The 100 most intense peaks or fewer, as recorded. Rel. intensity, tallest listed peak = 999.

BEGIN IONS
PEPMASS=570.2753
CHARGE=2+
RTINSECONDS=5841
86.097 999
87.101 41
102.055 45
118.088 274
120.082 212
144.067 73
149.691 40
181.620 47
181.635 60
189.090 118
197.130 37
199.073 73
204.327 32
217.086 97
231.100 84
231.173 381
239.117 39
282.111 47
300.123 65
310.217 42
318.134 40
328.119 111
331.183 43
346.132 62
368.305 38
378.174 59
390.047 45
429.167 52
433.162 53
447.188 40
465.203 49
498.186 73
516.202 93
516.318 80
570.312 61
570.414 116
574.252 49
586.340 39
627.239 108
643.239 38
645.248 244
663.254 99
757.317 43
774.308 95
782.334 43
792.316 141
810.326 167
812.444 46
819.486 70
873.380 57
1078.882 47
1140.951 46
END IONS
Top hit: DTESTEFVIV
Est. probability: 0.99
Other possibilities: none
PTMs: none | Share of listed intensity explained: 68% | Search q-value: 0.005
Fragment ions:
  86.097 immonium L/I
  87.101 immonium L/I M+1
  102.055 immonium E
  118.088 y1
  120.082 immonium F
  189.090 a2
  199.073 b2-H2O
  217.086 b2
  231.100 internal-TE
  231.173 y2
  318.134 a3
  328.119 b3-H2O
  346.132 b3
  378.174 internal-TEF
  433.162 b4
  465.203 internal-STEF
  516.202 b5-H2O
  645.248 b6-H2O
  663.254 b6
  782.334 a7
  792.316 b7-H2O
  810.326 b7

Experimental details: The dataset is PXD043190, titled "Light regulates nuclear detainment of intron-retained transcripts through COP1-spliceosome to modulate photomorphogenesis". The sample under study is from Arabidopsis thaliana. Conditions of this sample: genotype: DCS1 overexpression (YFP tag); treatment: immunoprecipitation bait DCS1 (YFP tag). Enzyme: trypsin. MS2 spectra: HCD, acquired on Orbitrap Fusion.